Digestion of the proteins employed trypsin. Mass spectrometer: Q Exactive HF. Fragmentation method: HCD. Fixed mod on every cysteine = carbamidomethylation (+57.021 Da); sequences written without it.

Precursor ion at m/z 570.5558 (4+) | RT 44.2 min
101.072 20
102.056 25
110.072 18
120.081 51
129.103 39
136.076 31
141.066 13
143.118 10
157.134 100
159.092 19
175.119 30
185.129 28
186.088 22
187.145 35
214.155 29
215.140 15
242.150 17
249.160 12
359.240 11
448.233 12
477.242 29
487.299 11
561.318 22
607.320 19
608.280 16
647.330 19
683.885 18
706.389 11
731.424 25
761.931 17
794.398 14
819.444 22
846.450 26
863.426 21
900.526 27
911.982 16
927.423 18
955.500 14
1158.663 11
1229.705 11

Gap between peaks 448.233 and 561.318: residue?
The separation is 113.085, consistent with leucine or isoleucine (L/I) at residue mass 113.084.

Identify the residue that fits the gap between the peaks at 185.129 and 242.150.
Observed difference: 57.021. Matching residue: glycine (G). Residue mass: 57.021.

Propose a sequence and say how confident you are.
ALGGASGQDGVHAALKDGIILCR
Confidence in the match: very strong

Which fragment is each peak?
* 101.072 = imm(Q)
* 110.072 = imm(H)
* 157.134 = a2
* 175.119 = y1
* 185.129 = b2
* 186.088 = int. GQ
* 214.155 = a3
* 242.150 = b3
* 448.233 = y3
* 561.318 = y4
* 683.885 = y12++
* 731.424 = y6
* 761.931 = y14++
* 794.398 = b18-H2O++
* 819.444 = y15++
* 846.450 = y7
* 911.982 = y17++
* 955.500 = y18++
* 1158.663 = y10
* 1229.705 = y11

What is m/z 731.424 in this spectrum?
The identity of the m/z 731.424 peak is y6: the last 6 residues (GIILCR), charge 1+.

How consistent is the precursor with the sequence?
Theory gives m/z 570.5536; the error is then +3.9 ppm.